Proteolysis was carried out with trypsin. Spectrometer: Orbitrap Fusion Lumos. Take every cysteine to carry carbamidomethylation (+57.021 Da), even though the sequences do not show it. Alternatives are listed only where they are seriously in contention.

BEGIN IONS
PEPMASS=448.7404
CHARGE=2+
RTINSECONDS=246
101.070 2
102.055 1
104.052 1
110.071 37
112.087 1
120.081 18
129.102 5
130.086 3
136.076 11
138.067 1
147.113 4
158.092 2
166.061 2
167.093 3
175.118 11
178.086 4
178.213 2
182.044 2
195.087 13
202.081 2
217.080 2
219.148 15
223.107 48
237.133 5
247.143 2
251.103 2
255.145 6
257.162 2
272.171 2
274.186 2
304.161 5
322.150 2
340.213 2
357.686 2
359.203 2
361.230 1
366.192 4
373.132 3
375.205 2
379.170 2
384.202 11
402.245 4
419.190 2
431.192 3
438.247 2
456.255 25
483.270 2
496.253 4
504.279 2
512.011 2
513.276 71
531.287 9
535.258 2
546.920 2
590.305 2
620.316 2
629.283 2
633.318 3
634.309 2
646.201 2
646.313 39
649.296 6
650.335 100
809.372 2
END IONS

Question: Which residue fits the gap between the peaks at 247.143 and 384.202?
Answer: Subtraction gives 137.059, which matches the residue mass of histidine (H) (137.059).

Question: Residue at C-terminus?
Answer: Arginine (R).

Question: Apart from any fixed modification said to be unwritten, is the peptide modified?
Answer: Nope.

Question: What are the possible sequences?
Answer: FVHGPSPR
Est. probability: 99%

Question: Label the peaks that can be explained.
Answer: y6 (650.335); y5 (513.276); imm H (110.071); y4 (456.255); imm F (120.081); a2 (219.148); int HG (195.087); y1 (175.118); b3 (384.202); y2-NH3 (255.145); int VH (237.133); b3-H2O (366.192); y5-NH3 (496.253); int HG-CO (167.093); y7++ (375.205); y1-NH3 (158.092); y2 (272.171); y4-H2O (438.247); y3 (359.203); int HGPS (379.170); b2 (247.143); imm R-NH3 (112.087)

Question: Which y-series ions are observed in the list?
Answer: y1, y2, y3, y4, y5, y6 and y7.

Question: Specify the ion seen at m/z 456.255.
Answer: m/z 456.255 is assigned as y4, that is, the last 4 residues (PSPR), charge 1+.

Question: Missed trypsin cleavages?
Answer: No missed sites.

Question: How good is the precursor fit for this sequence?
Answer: Calc. m/z 448.7405, error -0.2 ppm.